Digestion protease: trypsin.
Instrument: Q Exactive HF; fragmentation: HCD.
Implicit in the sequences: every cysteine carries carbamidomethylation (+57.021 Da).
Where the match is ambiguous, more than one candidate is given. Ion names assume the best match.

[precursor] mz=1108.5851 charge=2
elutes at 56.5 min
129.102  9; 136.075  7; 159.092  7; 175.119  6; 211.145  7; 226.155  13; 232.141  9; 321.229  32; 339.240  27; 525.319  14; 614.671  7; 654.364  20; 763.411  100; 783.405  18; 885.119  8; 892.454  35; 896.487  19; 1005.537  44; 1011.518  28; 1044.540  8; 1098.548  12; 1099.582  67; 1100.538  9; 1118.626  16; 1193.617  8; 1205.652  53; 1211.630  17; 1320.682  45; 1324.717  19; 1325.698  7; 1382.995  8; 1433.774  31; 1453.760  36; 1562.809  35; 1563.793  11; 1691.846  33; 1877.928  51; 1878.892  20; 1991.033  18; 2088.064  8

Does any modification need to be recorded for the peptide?
No, there is none to report.

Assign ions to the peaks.
159.092	Imm-W
175.119	y1+
211.145	internal-PI
226.155	b2+
232.141	y2+
321.229	b3-H2O+
339.240	b3+
525.319	b4+
654.364	b5+
763.411	y7+
783.405	b6+
892.454	y8+
896.487	b7+
1005.537	y9+
1011.518	b8+
1044.540	y18++
1098.548	b9+
1099.582	precursor-H2O++
1118.626	y10+
1193.617	b10-H2O+
1205.652	y11+
1211.630	b10+
1320.682	y12+
1324.717	b11+
1433.774	y13+
1453.760	b12+
1562.809	y14+
1691.846	y15+
1877.928	y16+
1991.033	y17+
2088.064	y18+

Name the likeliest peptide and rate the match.
KPIWEELDSLLEPSTFVGR
Conf.: confident, 99%